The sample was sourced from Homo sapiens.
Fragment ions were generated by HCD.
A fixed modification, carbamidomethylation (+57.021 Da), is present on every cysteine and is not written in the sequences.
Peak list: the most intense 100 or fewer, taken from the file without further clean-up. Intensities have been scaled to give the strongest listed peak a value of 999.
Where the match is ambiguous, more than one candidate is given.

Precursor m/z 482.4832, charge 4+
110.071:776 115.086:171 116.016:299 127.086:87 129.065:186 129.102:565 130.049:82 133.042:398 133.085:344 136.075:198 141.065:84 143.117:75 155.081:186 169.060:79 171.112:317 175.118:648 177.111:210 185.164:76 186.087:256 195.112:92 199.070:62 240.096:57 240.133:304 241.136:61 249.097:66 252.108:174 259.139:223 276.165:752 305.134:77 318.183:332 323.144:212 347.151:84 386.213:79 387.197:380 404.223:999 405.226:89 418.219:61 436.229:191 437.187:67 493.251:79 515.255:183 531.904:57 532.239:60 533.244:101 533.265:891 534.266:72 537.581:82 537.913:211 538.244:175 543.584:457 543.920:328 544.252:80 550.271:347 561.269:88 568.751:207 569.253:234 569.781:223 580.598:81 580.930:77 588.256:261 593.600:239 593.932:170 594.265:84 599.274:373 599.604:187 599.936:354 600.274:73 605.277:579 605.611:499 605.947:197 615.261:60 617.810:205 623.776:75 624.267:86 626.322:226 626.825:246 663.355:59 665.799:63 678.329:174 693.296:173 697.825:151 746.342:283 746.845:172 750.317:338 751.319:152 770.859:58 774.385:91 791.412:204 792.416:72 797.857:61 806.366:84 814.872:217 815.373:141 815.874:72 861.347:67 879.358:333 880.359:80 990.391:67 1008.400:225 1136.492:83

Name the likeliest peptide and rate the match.
LGQHNLQKEEGCEQTR (0.99)

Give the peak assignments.
immonium H at 110.071, immonium C(cam) at 133.042, a2 at 143.117, b2 at 171.112, y1 at 175.118, int(GQ) at 186.087, int(HN) at 252.108, y2-17 at 259.139, y2 at 276.165, int(GQH) at 323.144, y5^2 at 347.151, y3-18 at 386.213, y3-17 at 387.197, y3 at 404.223, y3 M+1 at 405.226, b4-18 at 418.219, b4 at 436.229, int(GQHN) at 437.187, int(QHNL) at 493.251, y4-18 at 515.255, b5-17 at 533.244, y4 at 533.265, y4 M+1 at 534.266, y13^3 at 543.584, y13^3 M+1 at 543.920, y13^3 M+2 at 544.252, b5 at 550.271, y9^2 at 568.751, y9^2 M+1 at 569.253, y15^3 at 605.277, y15^3 M+1 at 605.611, y15^3 M+2 at 605.947, b11^2 at 617.810, y10-18^2 at 623.776, y10-17^2 at 624.267, b6 at 663.355, y5 at 693.296, b12^2 at 697.825, y12^2 at 746.342, y12^2 M+1 at 746.845, y6 at 750.317, y6 M+1 at 751.319, b7-17 at 774.385, b7 at 791.412, b7 M+1 at 792.416, y13-17^2 at 806.366, y13^2 at 814.872, y13^2 M+1 at 815.373, y13^2 M+2 at 815.874, y7-18 at 861.347, y7 at 879.358, y7 M+1 at 880.359, y8-18 at 990.391, y8 at 1008.400, y9 at 1136.492

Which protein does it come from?
Kallikrein-11 (KLK11, Q9UBX7), residues 104 to 119.

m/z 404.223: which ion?
The ion at m/z 404.223 is y3, corresponding to the last 3 residues (QTR), charge 1+.